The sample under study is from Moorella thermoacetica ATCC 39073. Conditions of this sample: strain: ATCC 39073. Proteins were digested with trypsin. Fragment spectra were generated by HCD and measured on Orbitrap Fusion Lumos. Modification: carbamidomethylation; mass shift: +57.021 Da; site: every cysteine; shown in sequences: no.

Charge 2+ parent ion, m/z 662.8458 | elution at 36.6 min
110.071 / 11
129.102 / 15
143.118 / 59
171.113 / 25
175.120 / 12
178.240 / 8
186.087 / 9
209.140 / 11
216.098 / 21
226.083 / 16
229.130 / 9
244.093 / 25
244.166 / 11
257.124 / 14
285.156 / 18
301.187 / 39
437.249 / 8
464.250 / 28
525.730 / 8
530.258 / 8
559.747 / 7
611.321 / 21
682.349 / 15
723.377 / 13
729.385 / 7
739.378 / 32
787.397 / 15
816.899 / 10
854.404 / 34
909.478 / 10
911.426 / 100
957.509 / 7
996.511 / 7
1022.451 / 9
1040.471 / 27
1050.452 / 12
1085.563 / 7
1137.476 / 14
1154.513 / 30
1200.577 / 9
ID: ISAGSSVTVGGYAR
Estimated confidence: 85%
Close rivals: none of these (15%)
Modified residues: none; Mass error: -0.9 ppm; Matched intensity: 8%; Backbone bonds with an ion: 4 of 13; Stretches of unproven order: I1-G4, S6-V7, T8-A13
Interpreted peaks:
110.071 / 11 ?
129.102 / 15 ?
143.118 / 59 ?
171.113 / 25 ?
175.120 / 12 y1
178.240 / 8 ?
186.087 / 9 ?
209.140 / 11 ?
216.098 / 21 ?
226.083 / 16 ?
229.130 / 9 y2-NH3
244.093 / 25 ?
244.166 / 11 a3
257.124 / 14 ?
285.156 / 18 ?
301.187 / 39 ?
437.249 / 8 ?
464.250 / 28 ?
525.730 / 8 ?
530.258 / 8 ?
559.747 / 7 ?
611.321 / 21 ?
682.349 / 15 ?
723.377 / 13 y7
729.385 / 7 ?
739.378 / 32 ?
787.397 / 15 ?
816.899 / 10 ?
854.404 / 34 ?
909.478 / 10 y9
911.426 / 100 ?
957.509 / 7 ?
996.511 / 7 y10
1022.451 / 9 ?
1040.471 / 27 ?
1050.452 / 12 ?
1085.563 / 7 ?
1137.476 / 14 ?
1154.513 / 30 ?
1200.577 / 9 ?